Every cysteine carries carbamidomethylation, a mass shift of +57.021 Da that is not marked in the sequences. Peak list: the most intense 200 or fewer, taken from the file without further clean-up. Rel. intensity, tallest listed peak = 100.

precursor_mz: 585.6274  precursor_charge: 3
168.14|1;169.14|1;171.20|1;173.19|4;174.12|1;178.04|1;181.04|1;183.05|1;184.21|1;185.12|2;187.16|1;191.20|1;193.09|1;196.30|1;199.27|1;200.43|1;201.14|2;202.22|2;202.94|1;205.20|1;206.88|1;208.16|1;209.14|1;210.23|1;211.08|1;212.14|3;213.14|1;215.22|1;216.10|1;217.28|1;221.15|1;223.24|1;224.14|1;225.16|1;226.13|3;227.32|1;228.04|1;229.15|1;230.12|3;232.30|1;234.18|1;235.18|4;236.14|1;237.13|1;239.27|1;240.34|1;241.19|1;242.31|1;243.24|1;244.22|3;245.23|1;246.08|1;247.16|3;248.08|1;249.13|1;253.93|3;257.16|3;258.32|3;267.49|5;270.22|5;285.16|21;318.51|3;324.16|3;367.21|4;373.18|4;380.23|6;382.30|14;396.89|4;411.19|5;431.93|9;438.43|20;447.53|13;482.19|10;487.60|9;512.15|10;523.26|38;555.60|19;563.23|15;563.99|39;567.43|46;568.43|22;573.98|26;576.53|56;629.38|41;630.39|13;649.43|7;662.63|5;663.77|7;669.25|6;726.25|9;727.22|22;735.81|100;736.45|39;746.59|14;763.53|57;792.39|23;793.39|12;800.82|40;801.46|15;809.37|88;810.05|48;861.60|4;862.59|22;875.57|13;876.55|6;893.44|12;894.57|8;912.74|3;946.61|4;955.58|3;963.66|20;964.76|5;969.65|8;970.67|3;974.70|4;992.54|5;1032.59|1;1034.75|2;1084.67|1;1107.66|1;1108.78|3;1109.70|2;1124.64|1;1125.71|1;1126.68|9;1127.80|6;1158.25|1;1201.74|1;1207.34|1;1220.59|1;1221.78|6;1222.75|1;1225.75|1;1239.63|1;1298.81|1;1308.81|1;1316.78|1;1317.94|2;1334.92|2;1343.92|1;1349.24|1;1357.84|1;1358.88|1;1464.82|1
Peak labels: 257.16 a2 | 270.22 y2 | 285.16 b2 | 324.16 b3-H2O | 380.23 y3-H2O | 382.30 y6^2 | 396.89 b7^2 | 411.19 b4-H2O | 431.93 y7^2 | 438.43 b8-H2O^2 | 447.53 b8^2 | 482.19 y8^2 | 563.99 y9^2 | 629.38 b6 | 630.39 b6 iso1 | 649.43 y5 | 727.22 y13-H2O^2 | 735.81 y13^2 | 746.59 y6-NH3 | 763.53 y6 | 792.39 b7 | 793.39 b7 iso1 | 800.82 b14^2 | 809.37 y14^2 | 862.59 y7 | 875.57 b8-H2O | 876.55 b8-H2O iso1 | 893.44 b8 | 894.57 b8 iso1 | 946.61 y8-NH3 | 963.66 y8 | 964.76 y8 iso1 | 992.54 b9 | 1126.68 y9 | 1127.80 y9 iso1 | 1221.78 b11 | 1222.75 b11 iso1
Likeliest peptide: HFGSTVYTVNDK[+8.0142]QDK[+8.0142], confident
Mods: a heavy SILAC label on K12 and a heavy SILAC label on K15; Precursor error: -0.1 ppm; Explained intensity: 58%; Bond coverage: 10 of 14; Stretches of unproven order: G3-V6, K12-Q13

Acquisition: Origin (species): Staphylococcus aureus subsp. aureus str. Newman. Sample conditions: strain: Newman; material: cells; medium: chemically defined medium without methionine; treatment: methionine addition after methionine deprivation; dose: 10 mM methionine. Protease for the digest: trypsin. Low-resolution MS/MS; allow 0.5 m/z on fragment masses.